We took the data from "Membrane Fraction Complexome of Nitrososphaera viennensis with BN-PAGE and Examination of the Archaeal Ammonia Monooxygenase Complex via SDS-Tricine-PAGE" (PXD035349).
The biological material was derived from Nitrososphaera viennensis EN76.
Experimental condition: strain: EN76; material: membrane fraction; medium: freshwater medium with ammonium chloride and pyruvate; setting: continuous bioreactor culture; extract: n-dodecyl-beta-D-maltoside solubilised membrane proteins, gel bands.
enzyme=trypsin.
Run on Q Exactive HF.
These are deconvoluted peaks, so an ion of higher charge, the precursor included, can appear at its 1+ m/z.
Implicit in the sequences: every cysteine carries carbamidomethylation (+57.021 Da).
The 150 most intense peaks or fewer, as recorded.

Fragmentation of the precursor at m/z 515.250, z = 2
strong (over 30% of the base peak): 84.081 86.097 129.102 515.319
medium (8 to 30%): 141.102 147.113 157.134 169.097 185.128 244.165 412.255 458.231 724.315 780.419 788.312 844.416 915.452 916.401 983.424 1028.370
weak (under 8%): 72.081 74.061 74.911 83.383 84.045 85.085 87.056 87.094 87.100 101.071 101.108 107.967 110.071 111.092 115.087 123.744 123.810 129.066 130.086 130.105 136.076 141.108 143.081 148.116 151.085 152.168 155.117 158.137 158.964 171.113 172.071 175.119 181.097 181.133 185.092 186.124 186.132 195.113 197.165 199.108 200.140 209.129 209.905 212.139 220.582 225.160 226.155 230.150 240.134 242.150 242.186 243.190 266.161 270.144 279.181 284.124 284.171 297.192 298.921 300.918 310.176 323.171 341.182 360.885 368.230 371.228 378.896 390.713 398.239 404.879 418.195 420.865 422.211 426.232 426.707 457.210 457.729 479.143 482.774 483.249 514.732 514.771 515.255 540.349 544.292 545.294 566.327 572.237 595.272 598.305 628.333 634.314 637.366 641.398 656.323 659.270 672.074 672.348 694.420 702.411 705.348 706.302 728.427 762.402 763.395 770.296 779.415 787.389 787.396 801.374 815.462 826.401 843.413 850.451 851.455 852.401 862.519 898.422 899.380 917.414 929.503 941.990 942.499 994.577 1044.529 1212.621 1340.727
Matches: {"IKESDM(ox)YK": "99%"}
Elemental formula: C44H72N10O16S | Cleavages seen: 7 of 7 | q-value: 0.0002 | From protein: Archaeal thermosome (ths4, A0A060HLU1) | Protein positions: 316-323 | Neutral mass: 1028.485 Da | Order taken from the database: none
Interpreted peaks: imm(E-H2O) at 84.045, imm(K-NH3) at 84.081, imm(K-NH3) isotope at 85.085, imm(L/I) at 86.097, imm(L/I) isotope at 87.100, imm(K) at 101.108, y1-H2O+ at 129.102, y1-NH3+ at 130.086, y1-H2O+ isotope at 130.105, imm(Y) at 136.076, y1+ at 147.113, y1+ isotope at 148.116, b2-NH3+ at 225.160, b2+ at 242.186, b2+ isotope at 243.190, y2+ at 310.176, b3+ at 371.228, y3+ at 457.210, ESDM(ox) internal at 479.143, precursor-CH4SO++ at 483.249, y4+ at 572.237, y5-CH4SO+ at 595.272, b6-CH4SO+ at 656.323, y5+ at 659.270, y6-CH4SO+ at 724.315, y6-H2O+ at 770.296, y6+ at 788.312, y7-NH3+ at 899.380, y7+ at 916.401